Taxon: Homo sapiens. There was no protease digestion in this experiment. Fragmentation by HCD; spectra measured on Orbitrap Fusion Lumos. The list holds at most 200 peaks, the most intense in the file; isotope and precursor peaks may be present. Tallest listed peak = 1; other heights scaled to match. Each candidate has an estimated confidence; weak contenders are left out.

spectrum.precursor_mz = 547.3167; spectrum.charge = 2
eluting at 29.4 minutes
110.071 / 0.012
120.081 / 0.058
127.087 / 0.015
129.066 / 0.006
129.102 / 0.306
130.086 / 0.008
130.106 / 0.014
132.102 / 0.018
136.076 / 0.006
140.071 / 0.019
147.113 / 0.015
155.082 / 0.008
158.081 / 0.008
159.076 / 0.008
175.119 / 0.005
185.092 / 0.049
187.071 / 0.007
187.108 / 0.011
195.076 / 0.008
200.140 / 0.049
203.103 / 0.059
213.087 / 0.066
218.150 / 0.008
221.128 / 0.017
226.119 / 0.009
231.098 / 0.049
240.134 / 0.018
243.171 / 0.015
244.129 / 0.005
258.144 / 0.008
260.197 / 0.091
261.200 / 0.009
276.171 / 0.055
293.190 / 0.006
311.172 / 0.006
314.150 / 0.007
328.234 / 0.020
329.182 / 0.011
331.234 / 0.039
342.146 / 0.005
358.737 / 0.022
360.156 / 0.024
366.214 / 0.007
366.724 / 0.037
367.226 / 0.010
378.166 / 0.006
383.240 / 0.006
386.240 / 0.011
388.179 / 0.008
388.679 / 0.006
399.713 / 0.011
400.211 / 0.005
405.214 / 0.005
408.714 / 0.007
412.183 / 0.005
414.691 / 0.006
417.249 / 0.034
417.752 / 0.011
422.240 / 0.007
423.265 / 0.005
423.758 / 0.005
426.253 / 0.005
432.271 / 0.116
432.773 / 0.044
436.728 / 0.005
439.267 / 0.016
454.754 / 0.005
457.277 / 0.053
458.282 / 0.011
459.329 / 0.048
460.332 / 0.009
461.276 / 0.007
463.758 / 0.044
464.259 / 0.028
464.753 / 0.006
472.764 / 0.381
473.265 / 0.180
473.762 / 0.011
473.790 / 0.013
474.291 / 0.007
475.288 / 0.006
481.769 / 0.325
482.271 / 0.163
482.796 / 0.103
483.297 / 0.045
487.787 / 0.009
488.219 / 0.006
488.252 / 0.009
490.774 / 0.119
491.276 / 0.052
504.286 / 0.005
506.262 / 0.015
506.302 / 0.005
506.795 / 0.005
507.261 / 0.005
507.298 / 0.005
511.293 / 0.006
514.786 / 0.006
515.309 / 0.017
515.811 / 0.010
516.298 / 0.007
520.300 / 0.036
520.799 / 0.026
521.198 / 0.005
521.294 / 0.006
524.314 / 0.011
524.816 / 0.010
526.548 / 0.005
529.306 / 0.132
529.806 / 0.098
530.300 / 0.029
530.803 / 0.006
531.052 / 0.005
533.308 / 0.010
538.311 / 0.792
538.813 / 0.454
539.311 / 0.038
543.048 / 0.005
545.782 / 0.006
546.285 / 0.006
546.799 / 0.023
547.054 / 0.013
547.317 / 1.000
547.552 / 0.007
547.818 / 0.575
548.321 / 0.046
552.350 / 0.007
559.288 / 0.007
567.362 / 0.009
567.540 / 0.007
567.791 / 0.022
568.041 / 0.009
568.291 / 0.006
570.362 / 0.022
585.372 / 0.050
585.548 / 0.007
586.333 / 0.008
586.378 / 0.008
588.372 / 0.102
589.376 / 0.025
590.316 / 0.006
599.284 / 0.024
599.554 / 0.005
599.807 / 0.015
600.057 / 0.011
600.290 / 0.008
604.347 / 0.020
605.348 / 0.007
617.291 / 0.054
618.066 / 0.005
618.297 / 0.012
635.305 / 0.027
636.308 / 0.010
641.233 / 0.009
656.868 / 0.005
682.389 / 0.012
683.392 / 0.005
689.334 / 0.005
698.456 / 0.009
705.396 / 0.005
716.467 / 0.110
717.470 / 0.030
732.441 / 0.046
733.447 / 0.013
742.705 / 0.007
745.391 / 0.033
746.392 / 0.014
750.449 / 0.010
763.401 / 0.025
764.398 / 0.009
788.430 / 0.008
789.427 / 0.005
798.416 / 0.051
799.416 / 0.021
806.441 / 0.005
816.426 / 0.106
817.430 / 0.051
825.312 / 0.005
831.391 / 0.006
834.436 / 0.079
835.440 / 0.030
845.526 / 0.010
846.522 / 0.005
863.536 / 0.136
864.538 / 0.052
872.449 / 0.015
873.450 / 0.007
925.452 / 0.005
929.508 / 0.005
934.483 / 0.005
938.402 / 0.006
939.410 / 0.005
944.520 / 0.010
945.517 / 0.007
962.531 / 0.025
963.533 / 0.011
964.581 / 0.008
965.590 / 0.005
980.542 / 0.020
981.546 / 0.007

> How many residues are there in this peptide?
9 amino acid residues.

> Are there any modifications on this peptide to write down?
No modifications to list.

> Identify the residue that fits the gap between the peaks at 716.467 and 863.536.
For a gap of 147.069, the match is phenylalanine (F), with residue mass 147.068.

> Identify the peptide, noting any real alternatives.
ETFKEKAKL, almost certain

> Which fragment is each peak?
imm F 120.08; y1 132.10; int KA 200.14; a2 203.10; b2-H2O 213.09; b2 231.10; int KE-H2O 240.13; y2-NH3 243.17; int KE 258.14; y2 260.20; y2 13C 261.20; int FK 276.17; int EKA-H2O 311.17; int KAK 328.23; int EKA 329.18; y3 331.23; y6^2+ 358.74; b3-H2O 360.16; b3 378.17; int KEK 386.24; int FKE 405.21; b7-H2O^2+ 408.71; y7-H2O^2+ 423.27; y7-NH3^2+ 423.76; y7^2+ 432.27; y7^2+ 13C 432.77; int KEKA 457.28; int KEKA 13C 458.28; y4 459.33; y4 13C 460.33; b8-H2O^2+ 472.76; b8-H2O^2+ 13C 473.27; b8-H2O^2+ 13C2 473.76; y8-H2O^2+ 473.79; y8-H2O^2+ 13C 474.29; b8^2+ 481.77; b8^2+ 13C 482.27; y8^2+ 482.80; y8^2+ 13C 483.30; b4-H2O 488.25; b4 506.26; b4 13C 507.26; int FKEK 533.31; prec-H2O^2+ 538.31; prec-H2O^2+ 13C 538.81; prec-H2O^2+ 13C2 539.31; prec^2+ 547.32; prec^2+ 13C 547.82; prec^2+ 13C2 548.32; y5-H2O 570.36; y5 588.37; y5 13C 589.38; b5-H2O 617.29; b5-H2O 13C 618.30; b5 635.31; b5 13C 636.31; y6-H2O 698.46; y6 716.47; y6 13C 717.47; b6-H2O 745.39; b6-H2O 13C 746.39; b6 763.40; b6 13C 764.40; a7 806.44; b7-H2O 816.43; b7-H2O 13C 817.43; b7 834.44; b7 13C 835.44; y7-H2O 845.53; y7-H2O 13C 846.52; y7 863.54; y7 13C 864.54; b8-H2O 944.52; b8-H2O 13C 945.52; b8 962.53; b8 13C 963.53; y8 964.58; y8 13C 965.59